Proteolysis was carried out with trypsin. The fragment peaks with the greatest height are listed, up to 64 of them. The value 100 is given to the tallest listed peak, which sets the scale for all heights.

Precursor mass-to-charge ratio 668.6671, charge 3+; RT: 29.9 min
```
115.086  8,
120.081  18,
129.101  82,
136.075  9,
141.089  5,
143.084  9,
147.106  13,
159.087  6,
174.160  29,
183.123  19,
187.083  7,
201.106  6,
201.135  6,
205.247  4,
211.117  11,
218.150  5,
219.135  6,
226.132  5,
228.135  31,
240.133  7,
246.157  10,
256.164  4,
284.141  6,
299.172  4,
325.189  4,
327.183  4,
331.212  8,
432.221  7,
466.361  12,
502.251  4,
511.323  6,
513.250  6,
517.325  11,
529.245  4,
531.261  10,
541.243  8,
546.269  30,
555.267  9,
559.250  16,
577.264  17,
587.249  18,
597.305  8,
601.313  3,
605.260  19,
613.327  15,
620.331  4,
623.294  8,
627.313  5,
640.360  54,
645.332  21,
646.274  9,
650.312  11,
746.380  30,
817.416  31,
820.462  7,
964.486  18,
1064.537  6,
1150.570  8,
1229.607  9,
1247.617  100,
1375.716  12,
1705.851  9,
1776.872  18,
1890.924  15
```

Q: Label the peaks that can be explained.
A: 120.081 -> imm(F); 228.135 -> b2; 246.157 -> y2; 284.141 -> int. PW; 299.172 -> b3; 432.221 -> y4; 529.245 -> y5-NH3; 546.269 -> y5; 645.332 -> y6; 746.380 -> y7; 817.416 -> y8; 964.486 -> y9; 1150.570 -> y10; 1229.607 -> y11-H2O; 1247.617 -> y11; 1375.716 -> y12; 1705.851 -> y15; 1776.872 -> y16; 1890.924 -> y17

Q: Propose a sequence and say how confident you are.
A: LNADSQKPWFATVNGEAR
Probability correct: 99%
Runners-up: -

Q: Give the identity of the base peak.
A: It is y11 at m/z 1247.617: the last 11 residues (PWFATVNGEAR), charge 1+.